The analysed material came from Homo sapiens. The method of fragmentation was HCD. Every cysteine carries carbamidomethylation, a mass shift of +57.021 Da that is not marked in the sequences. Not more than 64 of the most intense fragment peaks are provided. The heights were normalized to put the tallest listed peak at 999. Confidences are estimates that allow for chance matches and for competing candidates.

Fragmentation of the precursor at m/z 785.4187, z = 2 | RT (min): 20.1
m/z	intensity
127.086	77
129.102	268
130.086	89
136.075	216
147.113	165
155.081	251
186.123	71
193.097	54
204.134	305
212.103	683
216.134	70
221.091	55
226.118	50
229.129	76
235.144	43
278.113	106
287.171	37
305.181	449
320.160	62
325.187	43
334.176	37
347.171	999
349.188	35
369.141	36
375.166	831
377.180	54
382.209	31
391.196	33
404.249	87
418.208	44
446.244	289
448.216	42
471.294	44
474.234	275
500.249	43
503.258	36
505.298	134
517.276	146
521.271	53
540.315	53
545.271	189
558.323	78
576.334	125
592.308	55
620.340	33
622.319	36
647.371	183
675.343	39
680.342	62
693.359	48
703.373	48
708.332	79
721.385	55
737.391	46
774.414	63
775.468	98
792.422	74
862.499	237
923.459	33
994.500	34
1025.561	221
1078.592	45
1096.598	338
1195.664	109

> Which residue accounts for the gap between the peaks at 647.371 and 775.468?
For a gap of 128.097, the match is lysine (K), with residue mass 128.095.

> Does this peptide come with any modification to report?
Nope.

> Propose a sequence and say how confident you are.
PGGYVAYSKAATVTGK
Reliability: near certain, 99%

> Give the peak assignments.
a2+: 127.086
y1-H2O+: 129.102
y1-NH3+: 130.086
immonium Y: 136.075
y1+: 147.113
b2+: 155.081
y2-H2O+: 186.123
int(GY-CO): 193.097
y2+: 204.134
b3+: 212.103
int(SK): 216.134
int(GY): 221.091
int(GGY): 278.113
y3-H2O+: 287.171
y3+: 305.181
int(GYV): 320.160
int(YVA): 334.176
a4+: 347.171
b4+: 375.166
int(GGYV): 377.180
int(GYVA): 391.196
y4+: 404.249
b5+: 474.234
y5+: 505.298
a6+: 517.276
b6+: 545.271
y6-H2O+: 558.323
y6+: 576.334
y7+: 647.371
b14-NH3++: 675.343
a7+: 680.342
b7+: 708.332
y8+: 775.468
y9+: 862.499
b9+: 923.459
b10+: 994.500
y10+: 1025.561
y11-H2O+: 1078.592
y11+: 1096.598
y12+: 1195.664

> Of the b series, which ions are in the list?
b2, b3, b4, b5, b6, b7, b9 and b10.

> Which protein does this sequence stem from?
Transferrin receptor protein 1 (TFRC, P02786), residues 216 to 231.